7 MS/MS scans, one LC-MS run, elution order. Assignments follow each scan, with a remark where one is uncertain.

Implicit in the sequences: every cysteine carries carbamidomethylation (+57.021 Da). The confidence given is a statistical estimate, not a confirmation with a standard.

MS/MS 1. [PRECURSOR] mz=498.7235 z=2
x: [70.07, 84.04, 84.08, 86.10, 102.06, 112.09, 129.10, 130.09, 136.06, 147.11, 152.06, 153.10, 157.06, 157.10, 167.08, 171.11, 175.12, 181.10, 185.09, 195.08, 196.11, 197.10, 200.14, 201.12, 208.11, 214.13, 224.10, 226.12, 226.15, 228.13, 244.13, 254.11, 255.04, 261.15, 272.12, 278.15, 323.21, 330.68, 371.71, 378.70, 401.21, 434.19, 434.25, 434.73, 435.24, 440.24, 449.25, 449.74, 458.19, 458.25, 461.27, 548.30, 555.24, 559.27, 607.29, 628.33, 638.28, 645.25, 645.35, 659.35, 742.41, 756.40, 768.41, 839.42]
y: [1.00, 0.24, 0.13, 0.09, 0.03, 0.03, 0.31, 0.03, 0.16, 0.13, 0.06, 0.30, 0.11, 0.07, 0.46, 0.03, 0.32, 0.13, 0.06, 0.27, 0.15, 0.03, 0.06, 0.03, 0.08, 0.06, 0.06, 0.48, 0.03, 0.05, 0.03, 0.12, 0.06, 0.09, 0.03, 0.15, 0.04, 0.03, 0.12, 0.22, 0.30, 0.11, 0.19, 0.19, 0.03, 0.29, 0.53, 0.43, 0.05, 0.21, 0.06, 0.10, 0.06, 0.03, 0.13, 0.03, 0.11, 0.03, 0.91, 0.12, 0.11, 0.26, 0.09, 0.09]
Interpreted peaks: 70.07 immonium P, 645.35 y6, 449.74 prec-H3PO4++, 129.10 y1-H2O, 84.08 immonium K-NH3, 147.11 y1, 371.71 y7++, 254.11 b3-H3PO4, 742.41 y7, 157.06 b2-H3PO4, 548.30 y5, 261.15 y2, 86.10 immonium L/I, 255.04 b2, 461.27 y4, 244.13 y2-NH3, 628.33 y6-NH3, 130.09 y1-NH3, 272.12 int(PSS)
Assignment: SS[Phospho]PPSSLNK
Chance of being right: 0.65
Other possibilities: S[Phospho]SPPSSLNK (0.35)
The peaks do not settle the modification site.

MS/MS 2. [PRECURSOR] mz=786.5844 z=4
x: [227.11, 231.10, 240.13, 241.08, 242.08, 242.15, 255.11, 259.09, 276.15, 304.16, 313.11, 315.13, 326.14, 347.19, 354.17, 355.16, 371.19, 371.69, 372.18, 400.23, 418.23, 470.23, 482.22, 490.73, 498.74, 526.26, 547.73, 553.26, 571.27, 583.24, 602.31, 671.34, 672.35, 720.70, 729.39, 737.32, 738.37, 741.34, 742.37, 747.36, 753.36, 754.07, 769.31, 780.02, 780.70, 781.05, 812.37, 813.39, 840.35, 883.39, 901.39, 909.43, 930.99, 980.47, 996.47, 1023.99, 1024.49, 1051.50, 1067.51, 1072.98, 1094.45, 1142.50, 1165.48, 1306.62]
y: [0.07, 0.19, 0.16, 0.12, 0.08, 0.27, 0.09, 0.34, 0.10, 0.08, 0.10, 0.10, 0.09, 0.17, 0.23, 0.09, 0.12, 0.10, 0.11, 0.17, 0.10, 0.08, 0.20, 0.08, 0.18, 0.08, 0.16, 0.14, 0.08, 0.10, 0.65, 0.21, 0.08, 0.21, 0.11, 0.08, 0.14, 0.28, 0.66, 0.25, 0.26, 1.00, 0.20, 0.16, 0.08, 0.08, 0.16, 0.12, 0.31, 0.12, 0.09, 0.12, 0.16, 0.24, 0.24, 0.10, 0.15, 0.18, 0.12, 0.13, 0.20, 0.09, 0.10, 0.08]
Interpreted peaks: 754.07 y31++++, 742.37 y8-H3PO4, 602.31 y6, 259.09 b2, 840.35 y8, 242.15 int(LQ), 354.17 b3-H2O, 671.34 y7-H3PO4, 769.31 y7, 482.22 b4-H2O, 1094.45 y12-H3PO4, 231.10 a2, 347.19 y3, 547.73 y12-H3PO4++, 240.13 int(APA), 553.26 b5-H2O, 1072.98 y23-H3PO4++, 371.19 int(ELQ), 241.08 b2-H2O, 583.24 y13-H3PO4++, 1165.48 y13-H3PO4, 371.69 y8-H3PO4++, 418.23 y4, 276.15 y2, 355.16 int(PAAD), 571.27 b5
Assignment: EELQANGSAPAADKEEPAAAGS[Phospho]GAAS[Phospho]PSAAEK selected as M+1
Chance of being right: 0.90
Other possibilities: none
Modifications: phosphorylation on S22 and phosphorylation on S26
Calculated monoisotopic mass: 3141.3177 Da
Share of listed intensity explained: 55%
Species: Macaca mulatta

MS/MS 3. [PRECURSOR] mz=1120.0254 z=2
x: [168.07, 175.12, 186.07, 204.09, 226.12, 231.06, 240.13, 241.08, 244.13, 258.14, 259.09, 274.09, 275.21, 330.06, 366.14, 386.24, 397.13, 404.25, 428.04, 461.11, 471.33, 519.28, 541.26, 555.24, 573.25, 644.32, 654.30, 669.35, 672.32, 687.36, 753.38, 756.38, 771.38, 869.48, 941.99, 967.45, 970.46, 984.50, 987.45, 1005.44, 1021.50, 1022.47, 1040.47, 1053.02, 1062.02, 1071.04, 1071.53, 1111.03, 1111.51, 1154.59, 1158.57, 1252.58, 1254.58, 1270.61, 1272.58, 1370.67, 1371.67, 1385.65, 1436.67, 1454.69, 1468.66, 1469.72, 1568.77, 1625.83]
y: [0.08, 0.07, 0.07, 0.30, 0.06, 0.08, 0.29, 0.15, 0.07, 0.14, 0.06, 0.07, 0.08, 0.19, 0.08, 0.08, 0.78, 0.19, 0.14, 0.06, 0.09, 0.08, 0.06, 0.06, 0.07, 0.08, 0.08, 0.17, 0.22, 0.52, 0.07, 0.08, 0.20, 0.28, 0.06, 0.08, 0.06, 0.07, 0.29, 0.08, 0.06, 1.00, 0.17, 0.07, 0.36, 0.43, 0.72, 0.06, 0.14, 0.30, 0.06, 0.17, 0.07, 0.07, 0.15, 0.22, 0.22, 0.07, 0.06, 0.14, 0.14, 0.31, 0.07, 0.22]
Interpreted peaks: 687.36 y6, 1071.04 prec-H3PO4++, 1154.59 y11-H3PO4, 240.13 int(EK-H2O), 987.45 b9, 869.48 y8-H3PO4, 1371.67 y13-H3PO4 M+1, 1625.83 y16-H3PO4, 1370.67 y13-H3PO4, 672.32 b6, 771.38 b7, 404.25 y3, 1252.58 y11, 669.35 y6-H2O, 1272.58 b12, 241.08 b2-H2O, 1468.66 y13, 1111.51 prec-NH3++, 258.14 int(EK), 1454.69 b14-H3PO4, 654.30 b6-H2O, 967.45 y8, 275.21 y2, 386.24 y3-H2O, 519.28 y4, 756.38 y7-H3PO4, 644.32 a6, 1385.65 b13, 753.38 b7-H2O, 573.25 b5, 1254.58 b12-H2O, 984.50 y9-H3PO4, 555.24 b5-H2O, 541.26 int(PADEK), 1111.03 prec-H2O++, 941.99 y18-H3PO4++, 259.09 b2
Assignment: EEEKGVVTN[Deamidated]GLDLS[Phospho]PADEKK
Chance of being right: 0.90
Other possibilities: none
Modifications: deamidation on N9 and phosphorylation on S14
Calculated monoisotopic mass: 2238.0305 Da
Share of listed intensity explained: 53%

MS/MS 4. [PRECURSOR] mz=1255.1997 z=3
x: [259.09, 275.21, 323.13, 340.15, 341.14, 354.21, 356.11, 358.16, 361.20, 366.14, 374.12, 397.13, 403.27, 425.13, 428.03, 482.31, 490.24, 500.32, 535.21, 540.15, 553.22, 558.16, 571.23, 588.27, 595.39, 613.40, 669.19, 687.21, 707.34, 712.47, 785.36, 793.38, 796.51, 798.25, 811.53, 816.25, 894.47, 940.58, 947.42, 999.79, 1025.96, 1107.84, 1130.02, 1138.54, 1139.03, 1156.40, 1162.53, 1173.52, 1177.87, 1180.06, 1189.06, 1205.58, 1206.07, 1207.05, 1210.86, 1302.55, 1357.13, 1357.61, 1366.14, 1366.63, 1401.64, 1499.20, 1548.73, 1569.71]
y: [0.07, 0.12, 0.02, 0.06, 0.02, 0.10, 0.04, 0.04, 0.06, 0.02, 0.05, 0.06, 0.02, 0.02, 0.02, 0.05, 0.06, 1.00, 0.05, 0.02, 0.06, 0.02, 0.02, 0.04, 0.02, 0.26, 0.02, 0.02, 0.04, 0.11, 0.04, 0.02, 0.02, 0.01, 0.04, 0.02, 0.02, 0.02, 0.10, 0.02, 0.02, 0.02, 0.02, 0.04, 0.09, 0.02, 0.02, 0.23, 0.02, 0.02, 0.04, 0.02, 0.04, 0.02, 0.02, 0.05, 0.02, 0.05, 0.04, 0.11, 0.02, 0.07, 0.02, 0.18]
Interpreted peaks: 1173.52 y10, 1569.71 y14, 1366.63 y24++ M+1, 947.42 y8, 361.20 y2, 490.24 y3, 1302.55 y11, 1357.61 y24-NH3++, 785.36 y14++, 1138.54 y20++, 707.34 int(PQHESK), 1189.06 y21++, 1366.14 y24++, 1357.13 y24-H2O++, 1025.96 y18++, 1180.06 y21-H2O++, 1130.02 y20-NH3++, 571.23 b6-H3PO4
Assignment: ETPSSS[Phospho]PVS[Phospho]PQETPQHESKPGLEPEPSSADEWR selected as M+1
Chance of being right: 0.25
Other possibilities: ET[Phospho]PSSSPVS[Phospho]PQETPQHESKPGLEPEPSSADEWR selected as M+1 (0.20); ETPS[Phospho]SSPVS[Phospho]PQETPQHESKPGLEPEPSSADEWR selected as M+1 (0.10); ETPSSS[Phospho]PVSPQET[Phospho]PQHESKPGLEPEPSSADEWR selected as M+1 (0.05)
The peaks do not settle the modification site.

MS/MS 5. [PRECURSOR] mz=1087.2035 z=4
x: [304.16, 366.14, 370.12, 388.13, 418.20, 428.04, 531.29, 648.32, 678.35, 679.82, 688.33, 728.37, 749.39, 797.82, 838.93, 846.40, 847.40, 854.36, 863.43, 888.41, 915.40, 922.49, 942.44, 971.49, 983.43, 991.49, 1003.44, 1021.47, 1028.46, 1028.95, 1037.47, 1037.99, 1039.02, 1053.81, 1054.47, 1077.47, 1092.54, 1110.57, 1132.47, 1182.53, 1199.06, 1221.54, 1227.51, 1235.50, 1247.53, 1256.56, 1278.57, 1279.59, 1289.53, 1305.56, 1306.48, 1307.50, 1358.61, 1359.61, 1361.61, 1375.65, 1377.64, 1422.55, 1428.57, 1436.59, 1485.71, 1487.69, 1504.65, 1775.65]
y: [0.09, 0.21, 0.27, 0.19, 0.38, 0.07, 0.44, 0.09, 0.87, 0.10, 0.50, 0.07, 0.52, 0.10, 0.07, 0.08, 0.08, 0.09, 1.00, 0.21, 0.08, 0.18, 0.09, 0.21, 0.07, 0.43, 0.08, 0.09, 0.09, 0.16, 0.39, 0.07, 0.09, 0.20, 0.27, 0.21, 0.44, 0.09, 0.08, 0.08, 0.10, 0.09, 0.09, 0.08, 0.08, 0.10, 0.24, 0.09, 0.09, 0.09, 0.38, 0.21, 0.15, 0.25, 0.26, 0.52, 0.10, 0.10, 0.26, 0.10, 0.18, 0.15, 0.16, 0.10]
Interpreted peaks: 863.43 y7, 678.35 y5, 1375.65 y12, 749.39 y6, 688.33 y12++, 531.29 y4, 1092.54 y9, 991.49 y8, 418.20 y3, 370.12 b3-H2O, 1359.61 y12-NH3 M+1, 388.13 b3, 1358.61 y12-NH3, 1436.59 b25-H3PO4++, 1422.55 b12, 679.82 y12-NH3++, 304.16 y2, 942.44 y16++, 846.40 y7-NH3, 847.40 y7-NH3 M+1, 1247.53 y21++
Assignment: EEEEGENYQKGEQGEDGS[Phospho]EEKHLEEPGETQNAFLNER selected as M+1
Chance of being right: 0.75
Other possibilities: EEEEGENY[Phospho]QKGEQGEDGSEEKHLEEPGETQNAFLNER selected as M+1 (0.05)
The peaks do not settle the modification site.

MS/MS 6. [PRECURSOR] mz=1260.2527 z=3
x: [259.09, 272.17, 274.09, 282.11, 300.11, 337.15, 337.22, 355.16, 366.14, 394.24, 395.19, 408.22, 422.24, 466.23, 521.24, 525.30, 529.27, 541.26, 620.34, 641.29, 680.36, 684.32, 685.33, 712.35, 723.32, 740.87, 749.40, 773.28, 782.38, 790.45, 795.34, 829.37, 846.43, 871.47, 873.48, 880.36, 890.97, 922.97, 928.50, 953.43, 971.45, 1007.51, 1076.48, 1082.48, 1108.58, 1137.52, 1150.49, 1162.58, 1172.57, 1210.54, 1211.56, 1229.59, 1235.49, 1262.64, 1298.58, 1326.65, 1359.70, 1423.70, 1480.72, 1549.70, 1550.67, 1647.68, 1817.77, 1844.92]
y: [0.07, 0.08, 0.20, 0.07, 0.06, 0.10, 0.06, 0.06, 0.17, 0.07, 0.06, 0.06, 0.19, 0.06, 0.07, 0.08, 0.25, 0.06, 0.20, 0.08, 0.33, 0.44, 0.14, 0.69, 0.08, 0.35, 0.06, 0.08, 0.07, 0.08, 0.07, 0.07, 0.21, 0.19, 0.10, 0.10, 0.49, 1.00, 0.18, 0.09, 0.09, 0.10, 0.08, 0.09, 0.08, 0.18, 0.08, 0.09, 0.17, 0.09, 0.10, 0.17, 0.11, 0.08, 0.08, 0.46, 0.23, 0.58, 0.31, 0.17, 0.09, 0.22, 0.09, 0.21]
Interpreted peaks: 922.97 y20++, 712.35 y15++, 1423.70 y15, 890.97 y20-CH4SO++, 1326.65 y14, 740.87 y16++, 680.36 y15-CH4SO++, 1480.72 y16, 1359.70 y15-CH4SO, 1844.92 y20, 620.34 y6, 422.24 int(PGPLG), 871.47 y9, 928.50 y10, 1229.59 y13, 1172.57 y12, 971.45 b9-H3PO4, 272.17 y2, 1108.58 y12-CH4SO, 525.30 b5-H3PO4, 282.11 int(DSP-H2O), 300.11 int(DSP)
Assignment: EKVVS[Phospho]PPAT[Phospho]PDNPADSPAPGPLGPPGPM[Oxidation]GPPGPPGPPR selected as M+1
Chance of being right: 0.50
Other possibilities: EKVVS[Phospho]PPATPDNPADS[Phospho]PAPGPLGPPGPM[Oxidation]GPPGPPGPPR selected as M+1 (0.25); EKVVS[Phospho]PPAT[Phospho]PDN[Deamidated]PADSPAPGPLGPPGPM[Oxidation]GPPGPPGPPR (0.05); EKVVS[Phospho]PPAT[Phospho]PDNPADSPAPGPLGPPGP[Oxidation]MGPPGPPGPPR selected as M+1 (0.05)

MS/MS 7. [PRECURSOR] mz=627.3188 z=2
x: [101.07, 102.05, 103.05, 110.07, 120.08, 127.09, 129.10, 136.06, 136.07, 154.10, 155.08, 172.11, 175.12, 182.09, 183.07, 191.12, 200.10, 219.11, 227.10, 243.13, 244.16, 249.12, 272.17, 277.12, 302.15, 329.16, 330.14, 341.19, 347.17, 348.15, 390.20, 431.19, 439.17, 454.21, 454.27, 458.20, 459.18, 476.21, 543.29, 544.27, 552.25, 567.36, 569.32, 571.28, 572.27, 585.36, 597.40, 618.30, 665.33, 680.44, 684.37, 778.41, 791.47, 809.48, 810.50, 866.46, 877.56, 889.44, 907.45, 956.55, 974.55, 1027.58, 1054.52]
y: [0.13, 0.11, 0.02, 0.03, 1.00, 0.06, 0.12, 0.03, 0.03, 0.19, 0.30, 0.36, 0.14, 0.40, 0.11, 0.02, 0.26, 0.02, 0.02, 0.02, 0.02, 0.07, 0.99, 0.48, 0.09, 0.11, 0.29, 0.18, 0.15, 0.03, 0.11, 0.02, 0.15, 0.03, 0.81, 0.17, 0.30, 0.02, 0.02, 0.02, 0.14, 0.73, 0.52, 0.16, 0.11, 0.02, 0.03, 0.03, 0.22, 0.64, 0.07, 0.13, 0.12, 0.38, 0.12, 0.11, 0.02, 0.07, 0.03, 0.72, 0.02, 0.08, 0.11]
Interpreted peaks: 120.08 immonium F, 272.17 y2, 454.27 y4-H3PO4, 567.36 y5-H3PO4, 956.55 y8-H3PO4, 680.44 y6-H3PO4, 277.12 int(FE), 182.09 b2-H2O, 809.48 y7-H3PO4, 172.11 a2, 459.18 b4-NH3, 330.14 b3-NH3, 200.10 b2, 665.33 y5, 341.19 y3-H3PO4, 458.20 b4-H2O, 571.28 b5-H2O, 439.17 y3, 347.17 b3, 175.12 y1, 552.25 y4, 778.41 y6, 101.07 a1, 102.05 immonium E, 572.27 b5-NH3, 1054.52 y8, 183.07 b2-NH3, 329.16 b3-H2O, 390.20 int(FEL), 1027.58 y9-H3PO4, 249.12 int(FE-CO), 684.37 b6-H2O, 889.44 y7-H2O, 618.30 prec-H2O++, 907.45 y7, 348.15 int(AFE), 476.21 b4, 191.12 int(AF-CO), 243.13 int(EL), 219.11 int(AF)
Assignment: QAFELILS[Phospho]PR
Chance of being right: 0.99
Other possibilities: none
Modifications: phosphorylation on S8
Calculated monoisotopic mass: 1252.6217 Da
Share of listed intensity explained: 84%

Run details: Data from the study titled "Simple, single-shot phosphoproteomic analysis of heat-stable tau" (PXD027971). The study covers Macaca mulatta and Rattus norvegicus. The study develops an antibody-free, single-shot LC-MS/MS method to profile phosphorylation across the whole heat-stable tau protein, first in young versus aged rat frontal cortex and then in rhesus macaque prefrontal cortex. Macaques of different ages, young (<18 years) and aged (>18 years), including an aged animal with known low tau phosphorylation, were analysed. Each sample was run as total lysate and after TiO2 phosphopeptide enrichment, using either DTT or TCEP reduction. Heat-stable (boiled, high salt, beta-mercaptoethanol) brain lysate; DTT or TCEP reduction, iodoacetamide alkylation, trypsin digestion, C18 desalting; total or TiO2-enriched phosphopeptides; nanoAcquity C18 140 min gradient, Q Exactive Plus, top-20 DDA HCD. Sample conditions: material: dorsolateral prefrontal cortex; time: 25.3 years of age; age group: aged; extract: heat-stable fraction, TiO2 phosphopeptide enrichment. Protease for the digest: trypsin.